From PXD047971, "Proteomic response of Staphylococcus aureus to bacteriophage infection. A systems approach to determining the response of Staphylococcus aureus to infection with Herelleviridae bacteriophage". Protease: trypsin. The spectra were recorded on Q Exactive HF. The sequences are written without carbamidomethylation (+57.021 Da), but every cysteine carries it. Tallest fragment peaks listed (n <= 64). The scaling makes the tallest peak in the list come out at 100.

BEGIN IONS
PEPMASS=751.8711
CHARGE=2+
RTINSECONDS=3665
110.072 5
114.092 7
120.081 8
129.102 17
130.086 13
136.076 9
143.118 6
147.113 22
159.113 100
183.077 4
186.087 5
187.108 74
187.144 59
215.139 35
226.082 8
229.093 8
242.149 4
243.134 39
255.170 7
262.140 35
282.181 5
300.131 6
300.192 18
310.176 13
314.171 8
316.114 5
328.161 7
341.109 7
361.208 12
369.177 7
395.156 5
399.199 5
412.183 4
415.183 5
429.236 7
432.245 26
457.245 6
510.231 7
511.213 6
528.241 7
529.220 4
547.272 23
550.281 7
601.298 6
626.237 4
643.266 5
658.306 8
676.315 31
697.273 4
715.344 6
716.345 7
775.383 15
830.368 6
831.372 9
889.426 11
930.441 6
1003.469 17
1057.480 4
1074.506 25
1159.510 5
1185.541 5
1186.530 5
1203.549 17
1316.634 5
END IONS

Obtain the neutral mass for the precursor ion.
1501.728 Da, from (m/z − 1.00728) × 2.

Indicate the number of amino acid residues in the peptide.
The peptide has 14 residues.

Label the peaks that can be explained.
129.102 y1-H2O, 130.086 y1-NH3, 147.113 y1, 159.113 a2, 186.087 internal AN, 187.108 b2, 229.093 internal NN, 243.134 internal IE, 262.140 y2, 282.181 b3-H2O, 300.131 internal ANN, 300.192 b3, 314.171 internal IEA, 316.114 internal EDA, 328.161 internal NNV, 361.208 y3, 399.199 internal ANNV, 415.183 internal VEDA, 429.236 b4, 432.245 y4, 547.272 y5, 658.306 y6-H2O, 676.315 y6, 775.383 y7, 889.426 y8, 1003.469 y9, 1057.480 y10-NH3, 1074.506 y10, 1185.541 y11-H2O, 1186.530 y11-NH3, 1203.549 y11, 1316.634 y12

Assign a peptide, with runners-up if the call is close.
SVIEANNVEDAVDK (prob. 0.99)
Probably mixed in: TLQNDVDNGSFYK (2+), giving 215.139 b2, 310.176 y2, 457.245 y3, 601.298 y5, 715.344 y6, 830.368 y7